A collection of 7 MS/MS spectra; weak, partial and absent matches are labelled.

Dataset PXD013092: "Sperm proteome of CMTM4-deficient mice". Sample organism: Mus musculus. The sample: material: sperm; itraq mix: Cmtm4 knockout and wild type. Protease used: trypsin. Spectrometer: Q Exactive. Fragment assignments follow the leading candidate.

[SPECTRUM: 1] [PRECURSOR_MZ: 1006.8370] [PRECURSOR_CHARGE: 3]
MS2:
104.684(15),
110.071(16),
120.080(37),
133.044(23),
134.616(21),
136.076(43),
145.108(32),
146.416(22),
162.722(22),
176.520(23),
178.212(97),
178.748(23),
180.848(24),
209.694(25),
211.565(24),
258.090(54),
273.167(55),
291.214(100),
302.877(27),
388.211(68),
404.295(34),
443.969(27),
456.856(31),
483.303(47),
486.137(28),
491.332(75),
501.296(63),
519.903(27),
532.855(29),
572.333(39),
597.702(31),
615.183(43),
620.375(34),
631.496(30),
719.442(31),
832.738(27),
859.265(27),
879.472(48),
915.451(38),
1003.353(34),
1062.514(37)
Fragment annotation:
* 291.214 = y1
* 491.332 = y3
* 273.167 = b1
* 879.472 = y6
* 483.303 = b3
* 136.076 = immonium Y
* 915.451 = b7
* 120.080 = immonium F
* 1062.514 = b8
* 404.295 = y2
* 620.375 = y4
* 145.108 = whole tag
* 719.442 = y5
* 133.044 = immonium C(cam)
Candidates:
- [+144.1021]-QPIC[+57.0215]GTNFVTYDNPC[+57.0215]ILC[+57.0215]VESLK[+144.1021] via the M+2 peak (0.90)
Protein's organism: Mus musculus
Precursor neutral mass: 3017.489 Da (M+2 peak)
Residues whose order the peaks leave open: P2-I3, C4-N7, V9-L17

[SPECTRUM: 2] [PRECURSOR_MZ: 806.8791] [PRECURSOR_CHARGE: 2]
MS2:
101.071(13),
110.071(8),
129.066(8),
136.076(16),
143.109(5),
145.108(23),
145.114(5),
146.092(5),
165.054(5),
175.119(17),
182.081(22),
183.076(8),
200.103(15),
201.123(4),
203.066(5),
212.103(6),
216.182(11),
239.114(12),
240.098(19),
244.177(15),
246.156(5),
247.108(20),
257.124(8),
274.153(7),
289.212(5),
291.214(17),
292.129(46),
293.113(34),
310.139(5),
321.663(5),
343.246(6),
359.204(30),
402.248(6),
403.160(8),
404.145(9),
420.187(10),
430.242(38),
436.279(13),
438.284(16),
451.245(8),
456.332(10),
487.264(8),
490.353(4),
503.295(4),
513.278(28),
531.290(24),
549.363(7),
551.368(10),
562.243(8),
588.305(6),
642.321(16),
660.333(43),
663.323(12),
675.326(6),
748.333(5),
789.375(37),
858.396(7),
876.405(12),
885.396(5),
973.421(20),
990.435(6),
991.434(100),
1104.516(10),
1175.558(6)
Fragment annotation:
* 991.434 = b8
* 292.129 = y2-18
* 660.333 = b5
* 430.242 = b3
* 789.375 = b6
* 293.113 = y2-17
* 359.204 = b2
* 513.278 = b4-18
* 531.290 = b4
* 145.108 = whole tag
* 182.081 = y1
* 973.421 = b8-18
* 136.076 = immonium Y
* 642.321 = b5-18
* 200.103 = internal AQ
* 244.177 = b1
* 101.071 = immonium Q
* 876.405 = b7
* 216.182 = a1
* 420.187 = y3-18
* 1104.516 = b9
* 257.124 = internal QQ
* 858.396 = b7-18
* 1175.558 = b10
* 402.248 = a3
* 203.066 = internal SD
* 310.139 = y2
* 503.295 = a4
Candidates:
- [+144.1021]-VDATEESDLAQQY (0.99)
Protein's organism: Mus musculus
Precursor neutral mass: 1611.744 Da
Residues whose order the peaks leave open: none

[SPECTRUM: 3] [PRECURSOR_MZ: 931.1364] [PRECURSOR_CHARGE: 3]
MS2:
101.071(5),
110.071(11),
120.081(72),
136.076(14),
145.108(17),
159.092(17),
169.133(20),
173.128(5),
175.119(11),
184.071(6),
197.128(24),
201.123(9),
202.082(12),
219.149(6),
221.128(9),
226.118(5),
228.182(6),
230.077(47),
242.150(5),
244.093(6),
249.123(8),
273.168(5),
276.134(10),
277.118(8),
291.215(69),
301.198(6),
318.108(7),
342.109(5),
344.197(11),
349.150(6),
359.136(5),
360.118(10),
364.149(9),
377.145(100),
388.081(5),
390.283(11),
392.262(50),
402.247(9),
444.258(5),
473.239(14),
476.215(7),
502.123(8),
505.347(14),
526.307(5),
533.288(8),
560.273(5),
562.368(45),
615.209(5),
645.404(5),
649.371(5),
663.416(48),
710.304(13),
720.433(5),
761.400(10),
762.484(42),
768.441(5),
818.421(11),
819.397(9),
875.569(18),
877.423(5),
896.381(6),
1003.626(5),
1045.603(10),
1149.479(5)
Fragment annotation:
* 120.081 = immonium F
* 291.215 = y1
* 159.092 = immonium W
* 145.108 = whole tag
* 136.076 = immonium Y
* 710.304 = b4
* 390.283 = y2
* 896.381 = b5
* 273.168 = b1
* 101.071 = immonium Q
Candidates:
- [+144.1021]-QC[+57.0215]NYWIQQDSLDFMSLNLVK[+144.1021] via the M+1 peak (0.35)
- something else (0.65)
Precursor neutral mass: 2790.387 Da (M+1 peak)

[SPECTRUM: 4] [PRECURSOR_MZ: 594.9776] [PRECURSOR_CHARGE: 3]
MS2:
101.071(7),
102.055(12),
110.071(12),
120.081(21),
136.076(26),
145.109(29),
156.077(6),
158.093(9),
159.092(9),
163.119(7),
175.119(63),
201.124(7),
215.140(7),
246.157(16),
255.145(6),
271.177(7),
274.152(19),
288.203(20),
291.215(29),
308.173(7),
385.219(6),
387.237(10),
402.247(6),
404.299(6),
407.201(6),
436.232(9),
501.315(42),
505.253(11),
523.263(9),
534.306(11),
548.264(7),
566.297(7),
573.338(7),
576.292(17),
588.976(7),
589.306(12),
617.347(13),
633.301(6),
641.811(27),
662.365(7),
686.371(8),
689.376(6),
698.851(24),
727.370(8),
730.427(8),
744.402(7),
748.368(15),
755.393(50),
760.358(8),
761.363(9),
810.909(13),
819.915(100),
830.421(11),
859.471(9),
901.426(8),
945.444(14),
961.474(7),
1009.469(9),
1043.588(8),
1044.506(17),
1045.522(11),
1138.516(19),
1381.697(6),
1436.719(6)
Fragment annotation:
* 175.119 = y1
* 755.393 = y12^2
* 501.315 = y4
* 145.109 = whole tag
* 698.851 = y11^2
* 120.081 = immonium F
* 288.203 = y2
* 274.152 = b1
* 246.157 = a1
* 748.368 = y6-18
* 102.055 = immonium E
* 589.306 = prec-17^3
* 534.306 = b3
* 387.237 = b2
* 158.093 = y1-17
* 662.365 = b4
* 101.071 = immonium Q
* 588.976 = prec-18^3
* 271.177 = y2-17
* 402.247 = y3
* 385.219 = y3-17
* 1381.697 = b10
Candidates:
- [+144.1021]-ELFQNQLQDVNLR with a sodium ion in place of a proton (+21.982 Da) (unlocalised) (0.90)
Protein's organism: Mus musculus
Precursor neutral mass: 1781.911 Da

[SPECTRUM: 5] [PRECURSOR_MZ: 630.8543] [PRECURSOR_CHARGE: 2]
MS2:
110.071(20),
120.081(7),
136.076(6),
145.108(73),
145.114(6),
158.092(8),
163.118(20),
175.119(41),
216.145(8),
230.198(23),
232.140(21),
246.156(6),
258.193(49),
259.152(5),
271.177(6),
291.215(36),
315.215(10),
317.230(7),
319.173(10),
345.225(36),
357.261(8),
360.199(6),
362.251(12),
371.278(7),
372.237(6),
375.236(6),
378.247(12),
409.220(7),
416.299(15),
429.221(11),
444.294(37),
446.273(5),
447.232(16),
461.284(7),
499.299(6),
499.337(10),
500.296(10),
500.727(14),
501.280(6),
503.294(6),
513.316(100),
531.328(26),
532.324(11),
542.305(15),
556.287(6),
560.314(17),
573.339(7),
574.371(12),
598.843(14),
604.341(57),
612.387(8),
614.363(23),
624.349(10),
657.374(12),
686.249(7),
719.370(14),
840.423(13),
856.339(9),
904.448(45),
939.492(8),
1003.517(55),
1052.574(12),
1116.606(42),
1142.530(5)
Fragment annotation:
* 145.108 = whole tag
* 604.341 = y6
* 1003.517 = y10
* 258.193 = b1
* 904.448 = y9
* 175.119 = y1
* 230.198 = a1
* 719.370 = y7
* 657.374 = b5
* 158.092 = y1-17
* 357.261 = b2
* 503.294 = y5
* 375.236 = y3
* 271.177 = y2-17
* 446.273 = y4
Candidates:
- [+144.1021]-IVGQN[+0.9840]TGASLR (0.99)
Protein's organism: Mus musculus
Precursor neutral mass: 1259.694 Da
Residues whose order the peaks leave open: G3-Q4, S9-L10

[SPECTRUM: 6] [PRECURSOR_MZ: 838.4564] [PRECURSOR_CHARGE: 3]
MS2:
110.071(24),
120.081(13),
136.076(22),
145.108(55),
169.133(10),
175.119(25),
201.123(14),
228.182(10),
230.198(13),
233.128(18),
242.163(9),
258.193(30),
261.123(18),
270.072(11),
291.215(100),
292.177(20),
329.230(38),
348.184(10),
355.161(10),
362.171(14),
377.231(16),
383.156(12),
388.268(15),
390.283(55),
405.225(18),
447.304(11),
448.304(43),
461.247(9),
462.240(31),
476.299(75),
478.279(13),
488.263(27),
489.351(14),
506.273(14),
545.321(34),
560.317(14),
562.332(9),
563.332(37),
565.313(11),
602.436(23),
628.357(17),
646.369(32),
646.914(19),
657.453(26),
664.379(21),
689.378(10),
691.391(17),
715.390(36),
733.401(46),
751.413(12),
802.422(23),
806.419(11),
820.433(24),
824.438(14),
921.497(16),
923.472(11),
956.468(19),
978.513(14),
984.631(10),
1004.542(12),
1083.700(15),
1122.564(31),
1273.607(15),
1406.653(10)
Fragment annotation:
* 291.215 = y1
* 145.108 = whole tag
* 390.283 = y2
* 488.263 = b3-18
* 602.436 = y4
* 136.076 = immonium Y
* 956.468 = b15^2
* 646.914 = y9^2
* 405.225 = b2
* 377.231 = a2
* 506.273 = b3
* 489.351 = y3
* 362.171 = internal YTP
* 478.279 = a3
* 120.081 = immonium F
* 1004.542 = y16^2
* 242.163 = b1
Candidates:
- [+144.1021]-PYTPVSSDDDK[+144.1021]GFVDLVVK[+144.1021] (0.90)
Protein's organism: Mus musculus
Precursor neutral mass: 2512.347 Da
Residues whose order the peaks leave open: P4-D10, K11-D15

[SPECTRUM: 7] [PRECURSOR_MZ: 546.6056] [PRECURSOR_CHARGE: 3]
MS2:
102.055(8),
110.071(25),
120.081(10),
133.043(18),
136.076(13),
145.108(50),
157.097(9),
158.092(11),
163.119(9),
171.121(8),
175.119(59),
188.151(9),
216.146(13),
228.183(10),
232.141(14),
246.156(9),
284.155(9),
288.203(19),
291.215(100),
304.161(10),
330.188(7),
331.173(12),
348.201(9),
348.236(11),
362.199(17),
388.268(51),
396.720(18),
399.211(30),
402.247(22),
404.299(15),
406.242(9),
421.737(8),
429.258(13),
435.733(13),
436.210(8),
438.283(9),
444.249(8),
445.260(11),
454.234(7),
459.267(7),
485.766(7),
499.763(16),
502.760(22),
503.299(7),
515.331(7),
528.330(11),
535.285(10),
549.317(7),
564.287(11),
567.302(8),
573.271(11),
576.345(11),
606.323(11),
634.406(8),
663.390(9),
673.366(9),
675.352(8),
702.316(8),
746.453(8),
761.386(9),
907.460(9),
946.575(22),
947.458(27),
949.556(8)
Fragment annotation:
* 175.119 = y1
* 145.108 = whole tag
* 110.071 = immonium H
* 331.173 = y3-18
* 158.092 = y1-17
* 573.271 = y5
* 120.081 = immonium F
* 246.156 = b1
* 673.366 = b6-18
* 702.316 = y6
* 102.055 = immonium E
* 436.210 = y4
Candidates:
- [+144.1021]-TSLSASPFEHSSSR via the M+1 peak (0.70)
- something else (0.30)
Precursor neutral mass: 1636.795 Da (M+1 peak)